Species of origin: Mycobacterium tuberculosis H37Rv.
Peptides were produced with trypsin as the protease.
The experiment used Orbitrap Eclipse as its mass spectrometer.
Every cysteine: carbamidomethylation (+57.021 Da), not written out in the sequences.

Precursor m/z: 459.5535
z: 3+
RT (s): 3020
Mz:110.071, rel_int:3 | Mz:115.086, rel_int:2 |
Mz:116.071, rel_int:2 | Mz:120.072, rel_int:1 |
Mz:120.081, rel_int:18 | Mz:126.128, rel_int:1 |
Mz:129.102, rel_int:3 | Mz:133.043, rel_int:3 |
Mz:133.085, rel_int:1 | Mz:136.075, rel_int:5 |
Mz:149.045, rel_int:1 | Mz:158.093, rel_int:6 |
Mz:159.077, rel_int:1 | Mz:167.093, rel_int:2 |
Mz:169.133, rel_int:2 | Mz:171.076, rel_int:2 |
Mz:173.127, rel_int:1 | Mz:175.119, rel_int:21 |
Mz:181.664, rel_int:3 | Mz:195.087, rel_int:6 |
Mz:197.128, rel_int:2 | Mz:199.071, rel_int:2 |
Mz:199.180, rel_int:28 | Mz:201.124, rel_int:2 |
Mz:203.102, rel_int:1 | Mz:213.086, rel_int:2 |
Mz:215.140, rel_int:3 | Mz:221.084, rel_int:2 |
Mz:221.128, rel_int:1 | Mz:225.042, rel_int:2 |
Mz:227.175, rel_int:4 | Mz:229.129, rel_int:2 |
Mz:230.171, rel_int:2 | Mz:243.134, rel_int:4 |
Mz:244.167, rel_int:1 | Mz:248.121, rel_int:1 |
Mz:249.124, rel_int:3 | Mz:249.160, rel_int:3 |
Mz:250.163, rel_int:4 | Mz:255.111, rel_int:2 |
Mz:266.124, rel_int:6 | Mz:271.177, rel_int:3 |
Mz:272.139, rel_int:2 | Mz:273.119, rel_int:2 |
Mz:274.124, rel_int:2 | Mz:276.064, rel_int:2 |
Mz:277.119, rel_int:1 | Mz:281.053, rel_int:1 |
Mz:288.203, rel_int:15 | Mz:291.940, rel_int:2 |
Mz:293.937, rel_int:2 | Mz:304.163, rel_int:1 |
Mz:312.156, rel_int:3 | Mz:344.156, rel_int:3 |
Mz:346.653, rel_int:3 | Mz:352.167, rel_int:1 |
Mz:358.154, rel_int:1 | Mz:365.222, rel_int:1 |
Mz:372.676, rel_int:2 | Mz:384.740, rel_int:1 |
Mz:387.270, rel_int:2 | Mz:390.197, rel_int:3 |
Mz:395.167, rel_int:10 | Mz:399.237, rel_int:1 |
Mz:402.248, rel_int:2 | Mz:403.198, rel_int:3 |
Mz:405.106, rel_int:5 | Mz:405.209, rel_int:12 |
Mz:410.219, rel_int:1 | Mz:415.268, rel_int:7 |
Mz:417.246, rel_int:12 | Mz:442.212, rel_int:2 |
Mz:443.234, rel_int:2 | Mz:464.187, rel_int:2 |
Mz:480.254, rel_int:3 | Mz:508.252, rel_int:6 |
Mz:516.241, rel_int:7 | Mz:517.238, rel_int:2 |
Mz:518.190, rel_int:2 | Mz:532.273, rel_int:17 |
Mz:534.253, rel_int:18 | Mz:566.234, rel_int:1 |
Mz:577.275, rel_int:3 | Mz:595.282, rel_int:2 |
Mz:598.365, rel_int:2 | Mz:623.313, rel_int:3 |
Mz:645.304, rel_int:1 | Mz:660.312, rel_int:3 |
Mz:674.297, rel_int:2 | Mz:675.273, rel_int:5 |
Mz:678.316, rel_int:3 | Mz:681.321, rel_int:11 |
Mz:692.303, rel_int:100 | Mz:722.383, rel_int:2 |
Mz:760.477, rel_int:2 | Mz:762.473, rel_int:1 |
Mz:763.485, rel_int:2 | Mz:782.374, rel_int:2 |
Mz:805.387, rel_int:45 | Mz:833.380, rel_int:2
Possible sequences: {"GHAELSTFETER": "99%"}
PTMs: none; Elemental formula: C58H89N17O22; Theoretical neutral mass: 1375.6368 Da; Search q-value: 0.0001; Source protein: Probable long-chain-fatty-acid--AMP ligase FadD30 (fadD30, P9WQ57); Order not shown by the fragments: none
Peaks accounted for: 175.119 y1 +R; 304.163 y2 +E; 405.209 y3 +T; 534.253 y4 +E; 681.321 y5 +F; 782.374 y6 +T; 660.312 y11^2+; 195.087 b2 +GH; 266.124 b3 +A; 395.167 b4 +E; 508.252 b5 +L; 595.282 b6 +S; 158.093 y1-NH3; 516.241 y4-H2O; 577.275 b6-H2O; 678.316 b7-H2O; 167.093 a2; 480.254 a5; 110.071 imm(H); 120.081 imm(F)
Likely interfering peptide: ILCDEIR/2 at m/z 459.74, with 227.175 b2; 288.203 y2; 417.246 y3; 532.273 y4; 692.303 y5; 805.387 y6